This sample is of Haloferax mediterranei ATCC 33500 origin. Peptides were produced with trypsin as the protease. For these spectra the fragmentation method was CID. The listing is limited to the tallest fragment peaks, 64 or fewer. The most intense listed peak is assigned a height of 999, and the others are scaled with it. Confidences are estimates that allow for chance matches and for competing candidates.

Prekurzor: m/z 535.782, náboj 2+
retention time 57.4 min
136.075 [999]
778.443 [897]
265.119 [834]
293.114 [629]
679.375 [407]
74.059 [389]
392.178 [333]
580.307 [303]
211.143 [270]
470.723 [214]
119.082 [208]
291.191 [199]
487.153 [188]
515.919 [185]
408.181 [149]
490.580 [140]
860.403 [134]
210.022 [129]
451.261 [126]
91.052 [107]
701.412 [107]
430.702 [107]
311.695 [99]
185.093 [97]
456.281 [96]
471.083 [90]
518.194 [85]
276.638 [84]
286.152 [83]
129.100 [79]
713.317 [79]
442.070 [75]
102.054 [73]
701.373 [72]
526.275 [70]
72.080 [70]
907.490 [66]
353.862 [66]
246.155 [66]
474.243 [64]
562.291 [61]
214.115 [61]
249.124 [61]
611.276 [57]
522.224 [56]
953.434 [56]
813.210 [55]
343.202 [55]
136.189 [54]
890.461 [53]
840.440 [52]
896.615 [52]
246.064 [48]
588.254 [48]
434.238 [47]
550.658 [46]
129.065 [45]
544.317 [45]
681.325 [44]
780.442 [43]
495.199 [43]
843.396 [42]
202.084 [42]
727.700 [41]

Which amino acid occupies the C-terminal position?
Arginine, R.

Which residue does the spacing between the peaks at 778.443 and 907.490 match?
The residue matching the gap of 129.047 is glutamate (E), residue mass 129.043.

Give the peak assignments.
451.26 (y3 +YLR) | 580.31 (y4 +E) | 679.38 (y5 +V) | 778.44 (y6 +V) | 907.49 (y7 +E) | 293.11 (b2 +YE) | 392.18 (b3 +V) | 434.24 (y3-NH3) | 562.29 (y4-H2O) | 890.46 (y7-NH3) | 265.12 (a2) | 72.08 (V immonium) | 102.05 (E immonium) | 136.08 (Y immonium)

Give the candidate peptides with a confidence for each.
{"YEVVEYLR": "99%"}